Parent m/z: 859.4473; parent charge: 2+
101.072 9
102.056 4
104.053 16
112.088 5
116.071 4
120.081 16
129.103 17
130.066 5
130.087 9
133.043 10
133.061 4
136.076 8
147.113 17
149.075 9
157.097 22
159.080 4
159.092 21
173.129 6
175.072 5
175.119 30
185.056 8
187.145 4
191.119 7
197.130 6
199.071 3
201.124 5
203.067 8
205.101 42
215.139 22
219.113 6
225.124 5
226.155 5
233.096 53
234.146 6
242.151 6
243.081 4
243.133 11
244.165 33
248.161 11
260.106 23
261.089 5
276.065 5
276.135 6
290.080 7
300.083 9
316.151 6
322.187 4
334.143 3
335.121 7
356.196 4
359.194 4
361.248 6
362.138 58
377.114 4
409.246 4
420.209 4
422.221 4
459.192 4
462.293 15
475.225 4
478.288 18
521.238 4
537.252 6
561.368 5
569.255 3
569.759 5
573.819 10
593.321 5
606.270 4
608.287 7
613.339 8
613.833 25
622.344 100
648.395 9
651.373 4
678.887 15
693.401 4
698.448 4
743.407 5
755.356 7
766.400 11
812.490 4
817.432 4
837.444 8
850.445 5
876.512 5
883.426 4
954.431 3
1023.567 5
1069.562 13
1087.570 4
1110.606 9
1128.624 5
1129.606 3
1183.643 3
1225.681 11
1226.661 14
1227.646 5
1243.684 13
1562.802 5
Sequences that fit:
#1 TMELPPTILEDFRR (confidence 98%)
Mods: none | Mass error: -4.0 ppm | Explained intensity: 52% | Bonds covered: 7 of 13 | Residues whose order the peaks leave open: T1-M2, P6-E10, F12-R13
Peaks accounted for:
| m/z | ion |
|---|---|
| 175.119 | y1 |
| 478.288 | y3 |
| 593.321 | y4 |
| 573.819 | y9++ |
| 1243.684 | y10 |
| 622.344 | y10++ |
| 678.887 | y11++ |
| 743.407 | y12++ |
| 233.096 | b2 |
| 362.138 | b3 |
| 475.225 | b4 |
| 817.432 | y6-H2O |
| 1128.624 | y9-H2O |
| 1129.606 | y9-NH3 |
| 1225.681 | y10-H2O |
| 1226.661 | y10-NH3 |
| 613.339 | y10-H2O++ |
| 613.833 | y10-NH3++ |
| 205.101 | a2 |
| 334.143 | a3 |
| 850.445 | prec-H2O++ |
| 187.145 | int. TI-CO |
| 197.130 | int. TI-H2O |
| 215.139 | int. TI |
| 225.124 | int. EL-H2O |
| 243.081 | int. ME-H2O |
| 243.133 | int. EL |
| 261.089 | int. ME |
| 409.246 | int. LPPT |
| 651.373 | int. PPTILE |
| 102.056 | Imm-E |
| 104.053 | Imm-M |
| 112.088 | Imm-R-NH3 |
| 120.081 | Imm-F |

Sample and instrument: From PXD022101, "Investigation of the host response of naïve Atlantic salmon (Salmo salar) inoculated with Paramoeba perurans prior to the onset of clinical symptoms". The sample was taken from Salmo salar. The proteins were cleaved with trypsin. Data were collected with HCD fragmentation on Q Exactive.